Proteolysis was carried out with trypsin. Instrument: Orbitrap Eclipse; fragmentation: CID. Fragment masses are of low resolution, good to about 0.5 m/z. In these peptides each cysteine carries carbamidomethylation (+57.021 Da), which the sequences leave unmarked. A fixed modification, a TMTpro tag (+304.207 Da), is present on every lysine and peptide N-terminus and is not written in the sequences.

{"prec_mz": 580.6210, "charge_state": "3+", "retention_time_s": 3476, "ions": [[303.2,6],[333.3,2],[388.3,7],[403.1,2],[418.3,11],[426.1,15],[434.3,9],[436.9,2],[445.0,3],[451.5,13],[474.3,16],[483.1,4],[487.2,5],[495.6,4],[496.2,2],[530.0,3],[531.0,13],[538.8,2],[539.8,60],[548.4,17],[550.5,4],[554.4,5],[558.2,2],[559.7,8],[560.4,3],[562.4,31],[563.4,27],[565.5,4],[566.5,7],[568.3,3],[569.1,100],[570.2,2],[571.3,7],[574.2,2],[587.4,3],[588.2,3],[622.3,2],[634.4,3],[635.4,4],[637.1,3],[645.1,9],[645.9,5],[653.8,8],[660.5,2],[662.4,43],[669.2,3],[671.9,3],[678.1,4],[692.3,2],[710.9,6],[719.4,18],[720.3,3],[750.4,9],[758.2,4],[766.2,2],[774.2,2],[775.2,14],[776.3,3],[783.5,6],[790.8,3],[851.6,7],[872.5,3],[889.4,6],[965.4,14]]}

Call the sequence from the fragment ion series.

A neutral mass of 1738.841 Da follows from the precursor at m/z 580.6210 with charge 3+.

y series from the C-terminal end, starting value H2O + H+ (19.018):
y2 303.2: +284.2 = possibly F + H, or H + M(+15.99), or Q + R
y3 434.3: +131.1 = M
y4 548.4: +114.1 = N
y5 662.4: +114.0 = N
y7 889.4: +227.0 = possibly A + R, or L/I + N, or Q + V
From the last y ion up to MH+: 850.4 = possibly K(+304.21) + N, after taking off the terminal +304.21

From the N-terminus, the b series, with one proton (1.007) as its origin:
b1 418.3: +417.3 = L/I with the terminal +304.21
b3 635.4: +217.1 = possibly C(+57.02) + G
b4 750.4: +115.0 = D
b5 851.6: +101.2 = T
b6 965.4: +113.8 = N

Across the two ladders, b 965.4 to the complement of y 662.4: 113.1 = L/I

Putting the steps together: L<217.1>DTNLNNM<284.2>. This is not a full sequence. L stands for leucine or isoleucine, which have the same mass.

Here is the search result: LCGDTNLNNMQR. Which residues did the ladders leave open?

Gap 217.1 -> C[+57.0215]G (217.052)
Gap 284.2 -> QR (284.160)
Peptide mass: 1738.842 Da (calculated).

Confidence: 99%
Peak identities:
- 303.2: y2
- 388.3: y6(2+)
- 418.3: b1
- 434.3: y3
- 474.3: b6-H2O(2+)
- 531.0: b7-H2O(2+)
- 539.8: b7(2+)
- 548.4: y4
- 560.4: b2-H2O
- 635.4: b3
- 645.1: b9-H2O(2+)
- 653.8: b9(2+)
- 662.4: y5
- 719.4: b10(2+)
- 750.4: b4
- 851.6: b5
- 889.4: y7
- 965.4: b6